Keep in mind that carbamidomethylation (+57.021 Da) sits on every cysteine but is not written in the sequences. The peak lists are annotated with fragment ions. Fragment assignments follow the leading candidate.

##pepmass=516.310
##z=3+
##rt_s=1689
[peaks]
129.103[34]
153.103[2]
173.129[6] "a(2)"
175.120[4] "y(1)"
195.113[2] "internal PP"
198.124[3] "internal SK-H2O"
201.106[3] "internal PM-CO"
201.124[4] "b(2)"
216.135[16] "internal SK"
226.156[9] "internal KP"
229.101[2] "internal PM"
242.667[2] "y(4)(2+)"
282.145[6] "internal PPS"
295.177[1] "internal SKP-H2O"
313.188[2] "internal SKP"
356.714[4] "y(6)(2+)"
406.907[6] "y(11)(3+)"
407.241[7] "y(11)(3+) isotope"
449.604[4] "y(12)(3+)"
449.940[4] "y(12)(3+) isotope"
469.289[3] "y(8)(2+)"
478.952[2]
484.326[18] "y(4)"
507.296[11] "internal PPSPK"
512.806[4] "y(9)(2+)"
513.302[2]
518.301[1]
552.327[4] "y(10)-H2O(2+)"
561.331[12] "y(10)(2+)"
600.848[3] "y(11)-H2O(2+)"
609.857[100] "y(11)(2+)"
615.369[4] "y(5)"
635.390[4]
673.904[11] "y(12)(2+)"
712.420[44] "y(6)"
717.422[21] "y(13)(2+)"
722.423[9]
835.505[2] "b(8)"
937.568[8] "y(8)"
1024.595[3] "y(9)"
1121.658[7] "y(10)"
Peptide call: ISKPPSPKPMPVIR
Estimated confidence: 99%
Modified residues: none
Calculated monoisotopic mass: 1545.9065 Da
Explained intensity: 86%
Cleavages seen: 10 of 13
Protein's organism: Homo sapiens
Order not fixed by the main ion series: P7-K8, P11-I13

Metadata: The material is from Homo sapiens. Proteins were subjected to digestion with trypsin. For these spectra the fragmentation method was HCD.